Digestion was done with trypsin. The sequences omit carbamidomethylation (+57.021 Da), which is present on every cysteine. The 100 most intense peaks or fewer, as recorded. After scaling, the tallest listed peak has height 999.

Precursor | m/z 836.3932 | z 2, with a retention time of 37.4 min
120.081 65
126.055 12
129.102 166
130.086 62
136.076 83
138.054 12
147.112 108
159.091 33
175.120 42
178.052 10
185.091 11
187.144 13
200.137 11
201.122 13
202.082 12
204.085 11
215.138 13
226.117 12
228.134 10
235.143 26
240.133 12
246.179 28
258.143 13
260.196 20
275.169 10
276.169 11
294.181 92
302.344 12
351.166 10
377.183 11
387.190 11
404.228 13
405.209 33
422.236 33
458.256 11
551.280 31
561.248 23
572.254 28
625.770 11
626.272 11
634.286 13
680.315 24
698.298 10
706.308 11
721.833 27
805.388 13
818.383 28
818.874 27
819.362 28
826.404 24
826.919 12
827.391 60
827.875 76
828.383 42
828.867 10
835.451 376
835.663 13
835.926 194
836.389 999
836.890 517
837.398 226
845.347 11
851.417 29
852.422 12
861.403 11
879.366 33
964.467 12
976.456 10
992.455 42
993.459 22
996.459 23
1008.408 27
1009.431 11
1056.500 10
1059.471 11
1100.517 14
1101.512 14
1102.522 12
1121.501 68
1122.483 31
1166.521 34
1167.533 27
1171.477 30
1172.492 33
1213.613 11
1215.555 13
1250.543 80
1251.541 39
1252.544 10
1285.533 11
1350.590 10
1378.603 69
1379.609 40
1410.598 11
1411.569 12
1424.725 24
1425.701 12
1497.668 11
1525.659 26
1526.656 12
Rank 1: WNRDGSYLEEQFK (near certain)
PTMs: none | Calculated monoisotopic mass: 1670.7689 Da | Error: +1.8 ppm | Stretches of unproven order: W1-R3, G5-Y7
Assigned peaks: y1 at 147.112 | y2 at 294.181 | y3 at 422.236 | y4 at 551.280 | y5 at 680.315 | y9 at 1100.517 | y10 at 1215.555 | b4 at 572.254 | b7 at 879.366 | b8 at 992.455 | b9 at 1121.501 | b9 2+ at 561.248 | b10 at 1250.543 | b10 2+ at 625.770 | b11 at 1378.603 | b12 at 1525.659 | y1-H2O at 129.102 | y1-NH3 at 130.086 | y2-H2O at 276.169 | y3-H2O at 404.228 | y3-NH3 at 405.209 | b6-H2O at 698.298 | a11 at 1350.590 | a12 at 1497.668 | precursor-H2O 2+ at 827.391 | precursor-NH3 2+ at 827.875 | precursor 2+ at 836.389 | F immonium at 120.081 | Y immonium at 136.076 | W immonium at 159.091 | b10 2+ isotope at 626.272 | precursor-NH3 2+ isotope at 828.383 | precursor 2+ isotope at 836.890 | precursor 2+ 2nd isotope at 837.398 | b8 isotope at 993.459 | y9 isotope at 1101.512 | y9 2nd isotope at 1102.522 | b10 isotope at 1251.541 | b10 2nd isotope at 1252.544 | b11 isotope at 1379.609 | b12 isotope at 1526.656